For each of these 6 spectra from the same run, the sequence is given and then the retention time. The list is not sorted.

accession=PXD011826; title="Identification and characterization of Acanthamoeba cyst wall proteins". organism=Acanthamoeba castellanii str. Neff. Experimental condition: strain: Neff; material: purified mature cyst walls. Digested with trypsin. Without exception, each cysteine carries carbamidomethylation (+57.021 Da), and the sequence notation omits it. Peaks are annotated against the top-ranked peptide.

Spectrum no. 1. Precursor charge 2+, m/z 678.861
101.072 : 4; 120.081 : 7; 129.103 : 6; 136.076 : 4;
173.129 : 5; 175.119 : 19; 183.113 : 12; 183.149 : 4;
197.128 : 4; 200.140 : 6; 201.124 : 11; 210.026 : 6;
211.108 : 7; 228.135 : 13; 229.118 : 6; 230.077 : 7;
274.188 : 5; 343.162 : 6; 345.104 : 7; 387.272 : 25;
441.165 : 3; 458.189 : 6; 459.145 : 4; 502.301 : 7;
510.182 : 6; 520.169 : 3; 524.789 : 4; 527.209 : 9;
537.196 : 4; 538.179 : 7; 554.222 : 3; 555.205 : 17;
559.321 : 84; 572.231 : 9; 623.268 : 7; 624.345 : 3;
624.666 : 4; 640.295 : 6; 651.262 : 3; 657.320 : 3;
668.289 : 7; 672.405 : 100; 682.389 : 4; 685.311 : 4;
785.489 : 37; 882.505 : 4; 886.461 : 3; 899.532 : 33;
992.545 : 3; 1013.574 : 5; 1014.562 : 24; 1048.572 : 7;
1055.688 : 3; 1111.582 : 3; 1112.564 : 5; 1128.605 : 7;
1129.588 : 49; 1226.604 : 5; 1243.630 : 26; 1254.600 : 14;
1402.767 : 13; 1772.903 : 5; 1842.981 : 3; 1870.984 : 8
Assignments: y1 (175.12), y2 (274.19), y3 (387.27), y4 (502.30), y5 (559.32), y6 (672.41), y7 (785.49), y8 (899.53), y9 (1014.56), y10 (1129.59), y11 (1243.63), b2 (228.14), b3 (343.16), b4 (458.19), b5 (572.23), b6 (685.31), y8-NH3 (882.51), y10-H2O (1111.58), y10-NH3 (1112.56), y11-NH3 (1226.60), b2-NH3 (211.11), b4-NH3 (441.17), b5-H2O (554.22), b5-NH3 (555.21), b6-NH3 (668.29), a2 (200.14), a6 (657.32), DL-CO internal (201.12), DL internal (229.12), ND internal (230.08), NDN[+0.9840] internal (345.10), NDN[+0.9840]N internal (459.15)
Ranked matches:
* LNDN[+0.9840]NLLGDLVR	almost certain, 99%
Eluted at 33.3 min

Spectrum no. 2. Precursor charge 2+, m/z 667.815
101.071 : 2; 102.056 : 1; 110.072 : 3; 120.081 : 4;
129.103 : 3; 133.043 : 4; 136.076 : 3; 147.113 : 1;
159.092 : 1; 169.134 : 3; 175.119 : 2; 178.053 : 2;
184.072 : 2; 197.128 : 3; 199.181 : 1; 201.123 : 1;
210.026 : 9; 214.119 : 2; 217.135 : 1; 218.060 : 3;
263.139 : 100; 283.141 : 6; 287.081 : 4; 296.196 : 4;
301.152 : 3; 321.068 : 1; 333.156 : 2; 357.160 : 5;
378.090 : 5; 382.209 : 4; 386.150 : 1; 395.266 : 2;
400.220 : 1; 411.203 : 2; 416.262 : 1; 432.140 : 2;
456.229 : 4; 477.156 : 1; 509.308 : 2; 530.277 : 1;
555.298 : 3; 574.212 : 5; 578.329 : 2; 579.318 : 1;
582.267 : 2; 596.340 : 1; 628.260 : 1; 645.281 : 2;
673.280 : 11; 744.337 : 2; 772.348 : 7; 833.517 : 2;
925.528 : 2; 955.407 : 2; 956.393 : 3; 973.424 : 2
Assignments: y2 (263.14), b2 (218.06), b3 (378.09), b5 (574.21), b6 (673.28), b7 (772.35), b9 (973.42), b9-H2O (955.41), b9-NH3 (956.39), a6 (645.28), PV-CO internal (169.13), PV internal (197.13), VN internal (214.12), VNS-H2O internal (283.14), PVV internal (296.20), VNS internal (301.15), CC internal (321.07), CPV internal (357.16), PVVV internal (395.27), VVNS internal (400.22), CPVV internal (456.23), PVVVN internal (509.31), PVVVNS internal (596.34), imm. F (120.08), imm. C(cam) (133.04)
Ranked matches:
* GCCPVVVNSVPF	almost certain, 99%
Eluted at 31.5 min

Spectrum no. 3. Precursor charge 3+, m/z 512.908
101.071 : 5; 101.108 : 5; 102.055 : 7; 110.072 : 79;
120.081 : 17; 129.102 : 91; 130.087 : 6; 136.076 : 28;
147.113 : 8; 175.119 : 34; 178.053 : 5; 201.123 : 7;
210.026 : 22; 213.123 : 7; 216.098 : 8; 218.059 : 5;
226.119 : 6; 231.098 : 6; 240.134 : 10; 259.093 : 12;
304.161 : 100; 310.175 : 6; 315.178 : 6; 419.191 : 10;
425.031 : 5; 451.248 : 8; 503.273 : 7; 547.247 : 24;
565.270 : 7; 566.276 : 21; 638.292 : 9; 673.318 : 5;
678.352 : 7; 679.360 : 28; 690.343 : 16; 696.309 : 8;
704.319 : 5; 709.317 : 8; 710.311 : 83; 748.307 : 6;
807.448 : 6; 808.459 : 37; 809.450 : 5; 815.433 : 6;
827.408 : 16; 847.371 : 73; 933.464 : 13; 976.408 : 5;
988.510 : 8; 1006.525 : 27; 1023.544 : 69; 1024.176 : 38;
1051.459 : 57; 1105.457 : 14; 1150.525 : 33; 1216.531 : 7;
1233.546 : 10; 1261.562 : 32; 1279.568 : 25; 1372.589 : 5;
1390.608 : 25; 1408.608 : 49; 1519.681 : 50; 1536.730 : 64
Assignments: y1 (175.12), y2 (304.16), y3 (419.19), y4 (547.25), y5 (710.31), y6 (847.37), y8 (1051.46), y9 (1150.53), y10 (1279.57), y11 (1408.61), b6 (690.34), b7 (827.41), b10 (1233.55), y10-H2O (1261.56), y11-H2O (1390.61), b2-H2O (240.13), b6-NH3 (673.32), b10-NH3 (1216.53), a1 (101.11), EE-CO internal (231.10), EE internal (259.09), imm. Q (101.07), imm. E (102.06), imm. H (110.07), imm. F (120.08), imm. Y (136.08)
Ranked matches:
* KEEVGFHYQN[+0.9840]ER	almost certain, 99%
Eluted at 16.7 min

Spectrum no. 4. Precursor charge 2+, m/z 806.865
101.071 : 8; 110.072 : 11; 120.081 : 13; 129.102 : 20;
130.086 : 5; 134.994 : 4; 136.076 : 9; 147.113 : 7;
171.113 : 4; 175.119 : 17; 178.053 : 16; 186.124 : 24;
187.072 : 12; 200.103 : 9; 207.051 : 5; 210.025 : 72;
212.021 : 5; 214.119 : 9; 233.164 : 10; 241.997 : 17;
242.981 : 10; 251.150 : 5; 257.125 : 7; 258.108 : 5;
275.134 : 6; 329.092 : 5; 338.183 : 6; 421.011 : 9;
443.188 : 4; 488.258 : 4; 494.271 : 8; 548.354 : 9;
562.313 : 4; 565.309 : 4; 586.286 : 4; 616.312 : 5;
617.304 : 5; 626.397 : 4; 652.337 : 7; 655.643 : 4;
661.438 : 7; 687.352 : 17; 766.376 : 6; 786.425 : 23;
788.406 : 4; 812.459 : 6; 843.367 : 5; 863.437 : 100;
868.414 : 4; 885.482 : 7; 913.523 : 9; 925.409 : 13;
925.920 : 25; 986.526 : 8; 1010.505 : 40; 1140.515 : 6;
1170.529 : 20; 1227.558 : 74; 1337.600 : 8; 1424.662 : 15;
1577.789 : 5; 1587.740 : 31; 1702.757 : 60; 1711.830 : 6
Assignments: y1 (175.12), y2 (338.18), y4 (494.27), y5 (565.31), y6 (652.34), y8 (863.44), y9 (1010.51), y10 (1170.53), y11 (1227.56), b2 (187.07), b3 (258.11), b5 (443.19), y12-H2O (1337.60), AQG internal (257.13), imm. Q (101.07), imm. F (120.08), imm. Y (136.08)
Ranked matches:
* ADAQGCFPNSAGVYR	almost certain, 99%
Eluted at 21.4 min

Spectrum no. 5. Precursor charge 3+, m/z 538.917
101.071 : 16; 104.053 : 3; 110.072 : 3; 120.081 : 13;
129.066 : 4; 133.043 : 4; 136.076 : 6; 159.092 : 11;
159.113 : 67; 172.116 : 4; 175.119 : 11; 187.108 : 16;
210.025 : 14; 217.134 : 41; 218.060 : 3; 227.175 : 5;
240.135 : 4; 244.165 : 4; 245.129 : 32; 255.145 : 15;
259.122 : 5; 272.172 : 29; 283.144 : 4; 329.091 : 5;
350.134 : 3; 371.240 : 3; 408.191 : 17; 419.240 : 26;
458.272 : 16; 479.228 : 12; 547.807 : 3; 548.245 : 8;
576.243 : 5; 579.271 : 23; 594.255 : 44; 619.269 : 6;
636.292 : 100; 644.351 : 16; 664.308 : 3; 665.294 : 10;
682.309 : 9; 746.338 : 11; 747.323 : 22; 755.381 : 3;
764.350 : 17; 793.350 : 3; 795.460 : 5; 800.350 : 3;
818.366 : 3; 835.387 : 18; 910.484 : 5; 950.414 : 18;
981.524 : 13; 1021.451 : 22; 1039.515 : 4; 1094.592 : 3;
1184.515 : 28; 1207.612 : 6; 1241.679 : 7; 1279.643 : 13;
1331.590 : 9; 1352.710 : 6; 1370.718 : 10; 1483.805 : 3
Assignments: y1 (175.12), y2 (272.17), y3 (419.24), y4 (579.27), y5 (636.29), y6 (764.35), y7 (835.39), y8 (950.41), y9 (1021.45), y10 (1184.52), y11 (1331.59), b2 (187.11), y2-NH3 (255.15), y5-NH3 (619.27), y6-NH3 (747.32), y7-NH3 (818.37), a2 (159.11), PF-CO internal (217.13), GC internal (218.06), PF internal (245.13), YAD internal (350.13), PFY internal (408.19), PFYA internal (479.23), PFYAD internal (594.26), PFYADA internal (665.29), imm. Q (101.07), imm. F (120.08), imm. C(cam) (133.04), imm. Y (136.08)
Ranked matches:
* SVPFYADAQGCFPR	almost certain, 99%
Eluted at 28.0 min

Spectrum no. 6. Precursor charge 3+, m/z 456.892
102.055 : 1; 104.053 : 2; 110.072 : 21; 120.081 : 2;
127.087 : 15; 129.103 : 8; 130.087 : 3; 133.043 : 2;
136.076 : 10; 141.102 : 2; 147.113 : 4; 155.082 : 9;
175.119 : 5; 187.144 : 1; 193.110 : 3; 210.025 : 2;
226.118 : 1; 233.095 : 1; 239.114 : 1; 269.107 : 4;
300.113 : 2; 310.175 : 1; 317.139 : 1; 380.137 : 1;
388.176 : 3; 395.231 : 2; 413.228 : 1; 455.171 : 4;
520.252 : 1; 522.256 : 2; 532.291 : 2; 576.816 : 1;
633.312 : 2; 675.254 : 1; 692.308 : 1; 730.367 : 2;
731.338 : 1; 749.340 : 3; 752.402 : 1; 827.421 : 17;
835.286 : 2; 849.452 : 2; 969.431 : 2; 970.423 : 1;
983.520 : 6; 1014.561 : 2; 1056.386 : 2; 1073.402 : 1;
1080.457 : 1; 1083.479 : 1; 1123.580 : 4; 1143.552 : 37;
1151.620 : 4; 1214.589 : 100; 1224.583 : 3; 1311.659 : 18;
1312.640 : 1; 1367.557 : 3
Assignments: y1 (175.12), y6 (633.31), y7 (730.37), y8 (827.42), y9 (983.52), y10 (1143.55), y11 (1214.59), b2 (155.08), b3 (226.12), a2 (127.09), CR internal (317.14), ACR internal (388.18), imm. C(cam) (133.04)
Ranked matches:
* GPACRPPGGCLAR	almost certain, 99%
Eluted at 15.3 min